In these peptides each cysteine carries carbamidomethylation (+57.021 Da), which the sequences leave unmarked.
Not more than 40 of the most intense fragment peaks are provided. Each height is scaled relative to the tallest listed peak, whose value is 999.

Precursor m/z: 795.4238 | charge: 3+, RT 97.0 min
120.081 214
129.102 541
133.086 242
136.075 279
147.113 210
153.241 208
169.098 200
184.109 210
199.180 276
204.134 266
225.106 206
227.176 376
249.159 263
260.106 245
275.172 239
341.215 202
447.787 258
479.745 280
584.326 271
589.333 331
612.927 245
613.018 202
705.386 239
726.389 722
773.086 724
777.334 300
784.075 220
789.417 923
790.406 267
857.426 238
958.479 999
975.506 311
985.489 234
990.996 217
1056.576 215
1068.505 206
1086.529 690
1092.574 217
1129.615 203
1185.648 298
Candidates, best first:
- QMLGERLFPLIQTMHSNLAGK	99%
Modified residues: none | Chemical formula: C105H174N30O29S2 | Monoisotopic mass: 2383.2504 Da | Explained intensity: 59% | Backbone bonds with an ion: 11 of 20 | Protein: Polyadenylate-binding protein 4 (PABPC4, Q13310) | Protein positions: 569-589 | Observed mass: 2383.250 Da
Fragment matches: y_1 at 147.113; y_2 at 204.134; y_3 at 275.172; y_6 at 589.333; y_7 at 726.389; y_8 at 857.426; y_9 at 958.479; y_9^2 at 479.745; y_10 at 1086.529; y_13^2 at 705.386; b_2 at 260.106; b_8 at 975.506; b_10 at 1185.648; y_1-18 at 129.102; b_10-18^2 at 584.326; prec-18^3 at 789.417; internal LI-28 at 199.180; internal LI at 227.176; immonium F at 120.081

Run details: The specimen is from Homo sapiens. Conditions of this sample: strain: HEK293; material: cells; method: affinity purification LC-MS/MS, Q Exactive. Proteolysis was carried out with trypsin. Fragmentation by HCD.